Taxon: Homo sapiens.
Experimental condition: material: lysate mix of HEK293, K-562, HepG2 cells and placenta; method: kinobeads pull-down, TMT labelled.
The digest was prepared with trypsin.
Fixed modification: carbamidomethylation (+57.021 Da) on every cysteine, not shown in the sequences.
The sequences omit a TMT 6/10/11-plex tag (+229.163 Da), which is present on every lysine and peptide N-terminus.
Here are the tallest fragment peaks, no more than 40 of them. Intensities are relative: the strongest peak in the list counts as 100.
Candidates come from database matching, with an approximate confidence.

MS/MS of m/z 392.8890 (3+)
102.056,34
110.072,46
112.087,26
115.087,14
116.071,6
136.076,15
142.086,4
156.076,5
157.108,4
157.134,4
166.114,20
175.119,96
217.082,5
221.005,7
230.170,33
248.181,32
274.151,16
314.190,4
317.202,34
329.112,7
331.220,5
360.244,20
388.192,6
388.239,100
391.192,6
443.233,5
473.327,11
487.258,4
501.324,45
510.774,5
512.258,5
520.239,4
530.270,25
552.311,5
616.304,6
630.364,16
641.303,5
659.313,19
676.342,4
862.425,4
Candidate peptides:
#1 SALESERR - 99%
Chemical formula: C45[13C]4H86N15[15N]O17 | Theoretical neutral mass: 1175.6461 Da | Share of listed intensity explained: 73% | Backbone bonds with an ion: 6 of 7 | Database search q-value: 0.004 | Protein match: Rho-associated protein kinase 2 (ROCK2, O75116) | Observed mass: 1175.645 Da | Specificity: one end was not made by the enzyme | Order taken from the database: S5-E6
Identified fragments: 102.06 [imm(E)], 112.09 [imm(R-NH3)], 157.11 [y1-H2O], 166.11 [y2²⁺], 175.12 [y1], 217.08 [int ES], 230.17 [intact tag], 274.15 [y4²⁺], 314.19 [y2-NH3], 317.20 [b1], 331.22 [y2], 360.24 [a2], 388.24 [b2], 443.23 [y3-NH3], 473.33 [a3], 501.32 [b3], 530.27 [y4-NH3], 630.36 [b4], 659.31 [y5-NH3], 676.34 [y5]